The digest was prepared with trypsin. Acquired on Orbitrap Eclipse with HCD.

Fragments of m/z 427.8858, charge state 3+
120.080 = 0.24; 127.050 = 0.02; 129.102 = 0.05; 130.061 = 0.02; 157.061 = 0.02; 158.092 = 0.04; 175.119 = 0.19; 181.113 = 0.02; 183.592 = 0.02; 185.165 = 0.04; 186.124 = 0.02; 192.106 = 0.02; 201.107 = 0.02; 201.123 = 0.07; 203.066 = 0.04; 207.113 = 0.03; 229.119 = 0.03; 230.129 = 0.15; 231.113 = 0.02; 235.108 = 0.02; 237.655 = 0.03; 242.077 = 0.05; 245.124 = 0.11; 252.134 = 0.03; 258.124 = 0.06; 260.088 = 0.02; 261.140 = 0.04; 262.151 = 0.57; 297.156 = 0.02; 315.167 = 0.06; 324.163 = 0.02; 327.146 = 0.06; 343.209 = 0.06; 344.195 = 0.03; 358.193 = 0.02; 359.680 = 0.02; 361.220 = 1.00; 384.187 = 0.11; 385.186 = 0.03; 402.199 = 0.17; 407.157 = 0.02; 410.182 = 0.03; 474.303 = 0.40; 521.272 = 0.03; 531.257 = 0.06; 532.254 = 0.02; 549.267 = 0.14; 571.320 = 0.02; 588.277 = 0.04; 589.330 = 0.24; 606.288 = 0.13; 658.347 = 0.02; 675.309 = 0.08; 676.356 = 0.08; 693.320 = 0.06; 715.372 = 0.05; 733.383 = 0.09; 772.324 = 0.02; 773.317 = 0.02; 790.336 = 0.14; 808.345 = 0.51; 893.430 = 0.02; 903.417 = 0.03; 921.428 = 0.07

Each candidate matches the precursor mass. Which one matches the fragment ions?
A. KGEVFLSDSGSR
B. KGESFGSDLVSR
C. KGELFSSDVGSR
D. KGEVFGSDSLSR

KGESFGSDLVSR, candidate B. b and y ions matched to peaks: 4 for A, 17 for B, 4 for C and 4 for D.

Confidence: 99%
Assignments: 120.080 [immonium F] | 158.092 [y(1)-NH3] | 175.119 [y(1)] | 181.113 [y(3)^2] | 186.124 [b(2)] | 201.123 [int(DL-CO)] | 203.066 [int(SD)] | 207.113 [int(SF-CO)] | 229.119 [int(DL)] | 235.108 [int(SF)] | 237.655 [y(4)^2] | 242.077 [int(GSD-H2O)] | 245.124 [y(2)-NH3] | 260.088 [int(GSD)] | 262.151 [y(2)] | 297.156 [b(3)-H2O] | 315.167 [b(3)] | 343.209 [y(3)-H2O] | 344.195 [y(3)-NH3] | 358.193 [y(7)-H2O^2] | 361.220 [y(3)] | 384.187 [b(4)-H2O] | 385.186 [y(11)^3] | 402.199 [b(4)] | 407.157 [int(FGSD)] | 474.303 [y(4)] | 521.272 [a(5)] | 531.257 [b(5)-H2O] | 549.267 [b(5)] | 571.320 [y(5)-H2O] | 588.277 [b(6)-H2O] | 589.330 [y(5)] | 606.288 [b(6)] | 658.347 [y(6)-H2O] | 675.309 [b(7)-H2O] | 676.356 [y(6)] | 693.320 [b(7)] | 715.372 [y(7)-H2O] | 733.383 [y(7)] | 790.336 [b(8)-H2O] | 808.345 [b(8)] | 893.430 [a(9)] | 903.417 [b(9)-H2O] | 921.428 [b(9)]